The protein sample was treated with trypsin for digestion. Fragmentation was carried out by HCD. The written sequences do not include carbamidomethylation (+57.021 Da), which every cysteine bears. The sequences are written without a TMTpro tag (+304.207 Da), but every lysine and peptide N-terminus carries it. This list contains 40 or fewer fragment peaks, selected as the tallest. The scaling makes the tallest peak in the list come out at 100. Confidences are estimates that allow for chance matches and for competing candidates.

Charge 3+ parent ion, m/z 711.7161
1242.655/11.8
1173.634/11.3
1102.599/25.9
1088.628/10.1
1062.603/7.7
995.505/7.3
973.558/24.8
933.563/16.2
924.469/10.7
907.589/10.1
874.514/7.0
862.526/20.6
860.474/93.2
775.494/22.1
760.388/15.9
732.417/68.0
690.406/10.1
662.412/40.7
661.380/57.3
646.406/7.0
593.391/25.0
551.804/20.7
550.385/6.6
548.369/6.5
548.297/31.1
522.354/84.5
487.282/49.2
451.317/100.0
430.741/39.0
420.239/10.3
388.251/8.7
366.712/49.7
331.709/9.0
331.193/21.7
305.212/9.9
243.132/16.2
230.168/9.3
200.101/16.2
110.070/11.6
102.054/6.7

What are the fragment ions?
y1	451.317
y2	522.354
y3	593.391
y4	760.388
b1	420.239
b2	548.297
b3	661.380
b4	732.417
b5	860.474
b6	973.558
b7	1102.599
b8	1173.634
y4-H3PO4	662.412
y4-H3PO4^2+	331.709
y5-H3PO4	775.494
y5-H3PO4^2+	388.251
y6-H3PO4	862.526
y7-H3PO4	933.563
y8-H3PO4	1062.603
b9-H2O	1242.655
AQ internal	200.101
LE internal	243.132
imm(E)	102.054
tag ion	305.212

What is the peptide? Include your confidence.
DQIAQLEASLS[Phospho]AAK
Match confidence: confident, 99%
Alternative assignments: none

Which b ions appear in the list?
b1, b2, b3, b4, b5, b6, b7 and b8.